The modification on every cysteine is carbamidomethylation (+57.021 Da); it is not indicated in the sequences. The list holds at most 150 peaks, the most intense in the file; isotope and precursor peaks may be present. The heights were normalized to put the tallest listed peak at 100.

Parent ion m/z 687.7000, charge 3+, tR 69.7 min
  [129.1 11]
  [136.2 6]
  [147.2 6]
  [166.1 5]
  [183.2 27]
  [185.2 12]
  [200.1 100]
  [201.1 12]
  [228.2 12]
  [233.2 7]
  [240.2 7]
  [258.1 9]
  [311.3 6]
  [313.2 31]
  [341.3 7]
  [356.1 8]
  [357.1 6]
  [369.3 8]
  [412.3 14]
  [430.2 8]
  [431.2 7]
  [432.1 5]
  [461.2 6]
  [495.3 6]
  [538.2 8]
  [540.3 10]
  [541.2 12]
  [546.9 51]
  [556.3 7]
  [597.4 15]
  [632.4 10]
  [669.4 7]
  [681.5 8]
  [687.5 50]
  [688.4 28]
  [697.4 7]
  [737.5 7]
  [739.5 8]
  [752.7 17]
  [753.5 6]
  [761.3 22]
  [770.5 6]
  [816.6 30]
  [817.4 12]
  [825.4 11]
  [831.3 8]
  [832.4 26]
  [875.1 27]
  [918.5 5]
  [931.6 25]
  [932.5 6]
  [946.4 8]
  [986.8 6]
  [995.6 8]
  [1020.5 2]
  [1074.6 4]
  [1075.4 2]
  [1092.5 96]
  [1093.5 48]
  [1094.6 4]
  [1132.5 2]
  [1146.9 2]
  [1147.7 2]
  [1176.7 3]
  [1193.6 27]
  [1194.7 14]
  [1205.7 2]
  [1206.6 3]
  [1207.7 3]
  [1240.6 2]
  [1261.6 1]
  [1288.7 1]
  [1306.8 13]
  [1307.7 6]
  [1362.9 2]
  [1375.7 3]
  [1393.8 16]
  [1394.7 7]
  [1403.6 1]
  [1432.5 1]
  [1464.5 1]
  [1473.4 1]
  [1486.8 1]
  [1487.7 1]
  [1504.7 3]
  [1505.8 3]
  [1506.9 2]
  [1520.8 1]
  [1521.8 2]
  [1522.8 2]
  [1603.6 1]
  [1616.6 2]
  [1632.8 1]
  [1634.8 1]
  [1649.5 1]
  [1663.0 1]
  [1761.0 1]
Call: AQIVQQSLTPYAEDLKEK - 0.99
Molecular formula: C91H149N23O31 | Monoisotopic mass: 2060.0790 Da | Intensity explained: 62% | Backbone bonds with an ion: 12 of 17 | From protein: Apolipoprotein A-IV (apoa4b.1, Q3B7G4) | Taxon: Danio rerio | Observed mass: 2060.078 Da
Peaks accounted for: 129.1 = y1-H2O; 136.2 = imm(Y); 147.2 = y1; 200.1 = b2; 258.1 = y2-H2O; 313.2 = b3; 412.3 = b4; 540.3 = b5; 546.9 = y9++; 597.4 = y10++; 632.4 = y5; 697.4 = y12++; 737.5 = b7-H2O; 761.3 = y6; 816.6 = y14-H2O++; 825.4 = y14++; 832.4 = y7; 875.1 = y15++; 931.6 = y16++; 1074.6 = y9-H2O; 1075.4 = y9-H2O isotope; 1092.5 = y9; 1093.5 = y9 isotope; 1193.6 = y10; 1194.7 = y10 isotope; 1306.8 = y11; 1307.7 = y11 isotope; 1375.7 = y12-H2O; 1393.8 = y12; 1394.7 = y12 isotope; 1504.7 = y13-NH3; 1505.8 = y13-NH3 isotope; 1521.8 = y13; 1522.8 = y13 isotope

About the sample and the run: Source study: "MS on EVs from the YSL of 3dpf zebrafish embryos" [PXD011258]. The sample was sourced from Danio rerio. Digested with trypsin. Measured on LTQ Orbitrap (HCD). Expect fragment mass errors of up to 0.5 m/z.